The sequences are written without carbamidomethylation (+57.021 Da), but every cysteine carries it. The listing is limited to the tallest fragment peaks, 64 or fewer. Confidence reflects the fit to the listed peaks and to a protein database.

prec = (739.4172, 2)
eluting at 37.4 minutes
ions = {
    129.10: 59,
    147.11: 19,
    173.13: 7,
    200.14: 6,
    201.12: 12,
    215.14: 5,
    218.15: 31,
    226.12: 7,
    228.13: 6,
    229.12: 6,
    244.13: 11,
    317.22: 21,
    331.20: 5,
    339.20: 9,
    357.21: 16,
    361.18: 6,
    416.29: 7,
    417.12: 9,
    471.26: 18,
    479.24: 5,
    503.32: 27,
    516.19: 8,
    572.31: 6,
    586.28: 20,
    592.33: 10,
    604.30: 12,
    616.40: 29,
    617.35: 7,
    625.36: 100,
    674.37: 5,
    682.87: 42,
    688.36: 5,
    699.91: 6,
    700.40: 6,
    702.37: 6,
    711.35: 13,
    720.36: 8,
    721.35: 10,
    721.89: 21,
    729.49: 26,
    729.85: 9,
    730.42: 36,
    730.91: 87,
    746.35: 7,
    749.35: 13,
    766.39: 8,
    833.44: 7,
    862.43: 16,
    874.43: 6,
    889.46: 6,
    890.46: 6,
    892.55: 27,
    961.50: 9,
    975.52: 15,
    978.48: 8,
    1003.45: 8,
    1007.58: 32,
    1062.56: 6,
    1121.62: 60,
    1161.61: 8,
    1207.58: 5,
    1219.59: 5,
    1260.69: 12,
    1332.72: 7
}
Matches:
#1 LDKNDYIISVVAK: 99%
Molecular formula: C67H112N16O21 | Observed mass: 1476.820 Da | Order taken from the database: none
Peak annotations: y1+ = 147.11 | y2+ = 218.15 | y3+ = 317.22 | y4+ = 416.29 | y5+ = 503.32 | y6+ = 616.40 | y7+ = 729.49 | y8+ = 892.55 | y9+ = 1007.58 | y10+ = 1121.62 | y11++ = 625.36 | y12++ = 682.87 | b2+ = 229.12 | b3+ = 357.21 | b4+ = 471.26 | b5+ = 586.28 | b6+ = 749.35 | b7+ = 862.43 | b8+ = 975.52 | b9+ = 1062.56 | b10+ = 1161.61 | b11+ = 1260.69 | y1-H2O+ = 129.10 | y2-H2O+ = 200.14 | b3-H2O+ = 339.20 | b10-H2O++ = 572.31 | a2+ = 201.12 | a6+ = 721.35 | parent-NH3++ = 730.91 | int(DK) = 244.13

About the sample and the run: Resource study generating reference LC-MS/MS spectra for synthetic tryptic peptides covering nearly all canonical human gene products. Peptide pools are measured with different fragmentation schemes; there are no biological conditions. Conditions of this sample: run type: standard. Fragmentation used: HCD. The sample consists of synthetic peptides.